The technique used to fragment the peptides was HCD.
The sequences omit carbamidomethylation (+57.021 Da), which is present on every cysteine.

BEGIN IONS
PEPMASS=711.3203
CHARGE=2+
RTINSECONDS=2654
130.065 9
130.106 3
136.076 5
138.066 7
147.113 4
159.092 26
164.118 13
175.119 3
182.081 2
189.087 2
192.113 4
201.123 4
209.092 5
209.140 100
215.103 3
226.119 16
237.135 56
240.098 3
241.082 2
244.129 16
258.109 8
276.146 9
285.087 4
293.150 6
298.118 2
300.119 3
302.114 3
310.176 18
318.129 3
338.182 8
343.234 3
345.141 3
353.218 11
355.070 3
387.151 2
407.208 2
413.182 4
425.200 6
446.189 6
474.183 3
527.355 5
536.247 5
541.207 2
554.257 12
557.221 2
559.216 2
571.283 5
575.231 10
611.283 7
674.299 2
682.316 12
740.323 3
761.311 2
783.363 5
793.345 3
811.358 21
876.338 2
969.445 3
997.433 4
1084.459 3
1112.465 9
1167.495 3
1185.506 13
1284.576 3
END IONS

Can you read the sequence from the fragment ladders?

Precursor (2+) at m/z 711.3203: neutral mass 1420.626 Da.

y series, read from the C-terminus, starting from water plus a proton (19.018):
y1 182.081: +163.063 = Y
y2 310.176: +128.095 = K
y3 425.200: +115.024 = D
y4 611.283: +186.083 = W
y5 740.323: +129.040 = E
y ion 1084.459: +344.136 = an unread stretch
y ion 1185.506: +101.047 = T
y ion 1284.576: +99.070 = V
MH+ minus the last y ion: 137.06 = H

b ions read from the N-terminal end; the starting point is a proton (1.007):
b2 237.135: +236.128 = perhaps H + V (order unknown)
b3 338.182: +101.047 = T
b5 554.257: +216.075 = perhaps D + T, or E + S (order unknown)
b6 682.316: +128.059 = Q
b7 811.358: +129.042 = E
b8 997.433: +186.075 = W
b9 1112.465: +115.032 = D
From the last b ion up to MH+ less water: 291.16 = perhaps K + Y (order unknown)

That gives HVT[gap 216.075]QEWDKY; these steps do not settle the rest.

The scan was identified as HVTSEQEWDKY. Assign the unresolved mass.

216.075 = SE (calculated 216.075)
Its calculated mass is 1420.626 Da, and the precursor gives 1420.626.

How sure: 0.99
Matched peaks: 136.076 is Imm-Y; 159.092 is Imm-W; 182.081 is y1; 189.087 is internal TS; 201.123 is internal VT; 209.140 is a2; 237.135 is b2; 240.098 is internal EQ-H2O; 244.129 is internal DK; 258.109 is internal EQ; 293.150 is y2-NH3; 300.119 is internal TSE-H2O; 302.114 is internal WD; 310.176 is y2; 318.129 is internal TSE; 338.182 is b3; 345.141 is internal SEQ; 387.151 is internal EQE; 407.208 is b4-H2O; 425.200 is y3; 446.189 is internal TSEQ; 474.183 is internal SEQE; 536.247 is b5-H2O; 554.257 is b5; 559.216 is internal QEWD; 611.283 is y4; 682.316 is b6; 740.323 is y5; 783.363 is a7; 793.345 is b7-H2O; 811.358 is b7; 969.445 is a8; 997.433 is b8; 1084.459 is y8; 1112.465 is b9; 1167.495 is y9-H2O; 1185.506 is y9; 1284.576 is y10